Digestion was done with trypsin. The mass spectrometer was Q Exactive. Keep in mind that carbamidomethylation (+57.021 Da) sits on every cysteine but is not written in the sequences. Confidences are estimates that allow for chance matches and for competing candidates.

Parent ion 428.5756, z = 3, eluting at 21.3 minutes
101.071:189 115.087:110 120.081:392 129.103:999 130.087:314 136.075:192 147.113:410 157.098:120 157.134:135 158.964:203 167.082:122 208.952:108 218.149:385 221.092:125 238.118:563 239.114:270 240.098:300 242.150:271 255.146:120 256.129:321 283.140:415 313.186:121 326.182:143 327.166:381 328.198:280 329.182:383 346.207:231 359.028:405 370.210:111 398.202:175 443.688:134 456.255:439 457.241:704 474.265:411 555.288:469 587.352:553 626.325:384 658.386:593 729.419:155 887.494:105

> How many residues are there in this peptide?
Number of residues: 13.

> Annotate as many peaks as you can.
y1 +K (147.113); y2 +A (218.149); y3 +Q (346.207); y4 +Q (474.265); y5 +L (587.352); y6 +A (658.386); y7 +A (729.419); y9 +SA (887.494); b6 (555.288); b7 +A (626.325); y1-H2O (129.103); y1-NH3 (130.087); y3-H2O (328.198); y3-NH3 (329.182); y4-H2O (456.255); y4-NH3 (457.241); b3-NH3 (283.140); internal PSA-H2O (238.118); internal LQ (242.150); internal PSA (256.129); internal KPS (313.186); internal PSAA (327.166); internal LQQ (370.210); internal PSAAA (398.202); immonium Q (101.071)

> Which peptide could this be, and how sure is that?
- NGKPSAAALQQAK [99%]